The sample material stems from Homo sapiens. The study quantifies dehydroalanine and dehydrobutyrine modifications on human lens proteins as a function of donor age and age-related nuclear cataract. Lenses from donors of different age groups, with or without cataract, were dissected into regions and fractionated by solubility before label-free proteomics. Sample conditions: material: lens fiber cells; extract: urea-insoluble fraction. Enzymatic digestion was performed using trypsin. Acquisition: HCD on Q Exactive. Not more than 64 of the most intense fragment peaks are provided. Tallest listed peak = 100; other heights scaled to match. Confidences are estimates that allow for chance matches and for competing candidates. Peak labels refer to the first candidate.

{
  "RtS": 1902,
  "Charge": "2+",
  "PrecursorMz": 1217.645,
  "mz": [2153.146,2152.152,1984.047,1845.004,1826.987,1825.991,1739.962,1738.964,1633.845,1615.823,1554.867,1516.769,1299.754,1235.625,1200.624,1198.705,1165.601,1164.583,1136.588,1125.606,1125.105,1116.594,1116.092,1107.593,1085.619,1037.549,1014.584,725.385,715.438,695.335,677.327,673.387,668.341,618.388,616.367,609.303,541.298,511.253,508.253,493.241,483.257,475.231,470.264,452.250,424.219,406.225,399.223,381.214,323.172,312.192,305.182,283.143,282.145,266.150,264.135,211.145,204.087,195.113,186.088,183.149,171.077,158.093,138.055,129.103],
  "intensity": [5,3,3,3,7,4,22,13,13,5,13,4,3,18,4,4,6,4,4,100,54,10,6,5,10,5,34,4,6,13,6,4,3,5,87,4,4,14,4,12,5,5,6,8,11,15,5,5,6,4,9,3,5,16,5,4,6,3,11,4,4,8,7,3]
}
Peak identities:
mz,ion
305.182,y3
406.225,y4
616.367,y6
715.438,y7
1014.584,y10
1085.619,y11
1198.705,y12
1299.754,y13
1554.867,y16
1738.964,y18
1825.991,y19
1984.047,y21
2152.152,y23
1125.105,y24++
186.088,b2
283.143,b3
508.253,b6
609.303,b7
129.103,y1-H2O
1116.092,y24-H2O++
1116.594,y24-NH3++
158.093,a2
183.149,internal-PI-CO
195.113,internal-PP
211.145,internal-PI
264.135,internal-PSP-H2O
266.150,internal-APP
282.145,internal-PSP
312.192,internal-PIT
323.172,internal-PPAG
399.223,internal-PTTV
424.219,internal-PPAGT
470.264,internal-PGTTL
511.253,internal-PPAGTS
541.298,internal-PGTTLA
1125.606,y24++ isotope
1739.962,y18 isotope
1826.987,y19 isotope
2153.146,y23 isotope
Call: (cam)-GAPPAGTSPSPGTTLAPTTVPITSAK
Conf.: 70%